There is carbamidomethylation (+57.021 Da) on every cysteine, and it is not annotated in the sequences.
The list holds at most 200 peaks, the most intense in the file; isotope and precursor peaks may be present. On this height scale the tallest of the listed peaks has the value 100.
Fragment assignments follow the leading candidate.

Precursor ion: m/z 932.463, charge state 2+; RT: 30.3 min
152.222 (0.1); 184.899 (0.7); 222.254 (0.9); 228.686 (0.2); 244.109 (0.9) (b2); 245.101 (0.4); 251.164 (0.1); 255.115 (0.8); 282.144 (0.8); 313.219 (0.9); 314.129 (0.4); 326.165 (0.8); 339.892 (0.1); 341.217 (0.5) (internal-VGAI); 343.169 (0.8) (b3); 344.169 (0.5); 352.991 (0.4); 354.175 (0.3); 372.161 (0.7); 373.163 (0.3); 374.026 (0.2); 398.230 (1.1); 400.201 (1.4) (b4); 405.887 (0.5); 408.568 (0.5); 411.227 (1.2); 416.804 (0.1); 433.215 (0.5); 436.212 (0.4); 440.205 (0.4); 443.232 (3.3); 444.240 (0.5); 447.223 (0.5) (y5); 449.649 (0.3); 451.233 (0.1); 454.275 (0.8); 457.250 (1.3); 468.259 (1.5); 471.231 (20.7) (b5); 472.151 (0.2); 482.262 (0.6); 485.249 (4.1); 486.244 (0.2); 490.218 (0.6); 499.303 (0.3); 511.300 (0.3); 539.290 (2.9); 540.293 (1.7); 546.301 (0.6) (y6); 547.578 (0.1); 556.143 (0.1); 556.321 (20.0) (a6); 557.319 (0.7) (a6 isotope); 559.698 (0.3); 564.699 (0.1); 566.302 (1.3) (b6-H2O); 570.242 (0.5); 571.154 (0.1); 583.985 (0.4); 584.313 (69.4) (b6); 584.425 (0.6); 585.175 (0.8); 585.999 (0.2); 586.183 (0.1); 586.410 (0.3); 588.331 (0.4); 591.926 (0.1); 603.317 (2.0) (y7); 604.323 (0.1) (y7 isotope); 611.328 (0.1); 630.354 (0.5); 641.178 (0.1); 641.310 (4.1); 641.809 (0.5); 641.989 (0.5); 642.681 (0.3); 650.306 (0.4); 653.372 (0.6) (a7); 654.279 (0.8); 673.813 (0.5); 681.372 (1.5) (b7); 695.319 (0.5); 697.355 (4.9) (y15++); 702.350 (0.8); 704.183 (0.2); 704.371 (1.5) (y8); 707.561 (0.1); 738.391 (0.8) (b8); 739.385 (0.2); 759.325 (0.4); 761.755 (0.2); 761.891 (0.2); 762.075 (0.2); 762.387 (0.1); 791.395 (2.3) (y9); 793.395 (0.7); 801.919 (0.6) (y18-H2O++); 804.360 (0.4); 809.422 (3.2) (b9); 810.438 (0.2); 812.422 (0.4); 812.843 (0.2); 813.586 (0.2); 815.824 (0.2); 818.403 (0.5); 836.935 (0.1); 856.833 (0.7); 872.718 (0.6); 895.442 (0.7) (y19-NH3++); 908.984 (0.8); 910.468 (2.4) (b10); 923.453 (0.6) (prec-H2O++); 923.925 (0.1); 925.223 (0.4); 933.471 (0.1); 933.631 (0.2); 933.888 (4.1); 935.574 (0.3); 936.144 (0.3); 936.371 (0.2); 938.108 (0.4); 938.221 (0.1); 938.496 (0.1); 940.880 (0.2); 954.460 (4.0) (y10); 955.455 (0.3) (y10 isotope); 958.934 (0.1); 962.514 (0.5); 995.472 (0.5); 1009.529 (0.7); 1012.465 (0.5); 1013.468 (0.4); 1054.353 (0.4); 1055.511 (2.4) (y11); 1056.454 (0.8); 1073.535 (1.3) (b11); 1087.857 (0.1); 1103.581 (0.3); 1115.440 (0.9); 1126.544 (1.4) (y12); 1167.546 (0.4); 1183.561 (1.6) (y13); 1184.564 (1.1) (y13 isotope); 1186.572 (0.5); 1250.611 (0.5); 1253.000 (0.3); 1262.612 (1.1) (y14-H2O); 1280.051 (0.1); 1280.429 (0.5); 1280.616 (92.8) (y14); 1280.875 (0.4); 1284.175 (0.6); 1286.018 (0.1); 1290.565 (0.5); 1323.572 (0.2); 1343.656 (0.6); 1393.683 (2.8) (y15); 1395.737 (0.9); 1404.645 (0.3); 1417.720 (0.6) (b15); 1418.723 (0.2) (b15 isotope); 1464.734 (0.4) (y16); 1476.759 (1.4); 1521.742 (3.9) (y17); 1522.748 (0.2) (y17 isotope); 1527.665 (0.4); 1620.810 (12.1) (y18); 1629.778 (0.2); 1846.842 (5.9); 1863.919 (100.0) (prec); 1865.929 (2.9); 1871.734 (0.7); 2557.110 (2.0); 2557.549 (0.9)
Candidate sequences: {"GWVGAIPGATYSTGVGSGAR": "firm"}
PTMs: none
Monoisotopic mass: 1862.9275 Da
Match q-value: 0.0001
Neutral mass: 1862.911 Da
Cleavage: one end was not made by the enzyme
Order not fixed by the main ion series: G1-W2, G16-R20

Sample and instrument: The sample analysed here came from Periconia digitata. Conditions of this sample: strain: Y3 (CNCM I-4278); material: mycelium. Cleaved with trypsin. The measurements were made on timsTOF Pro.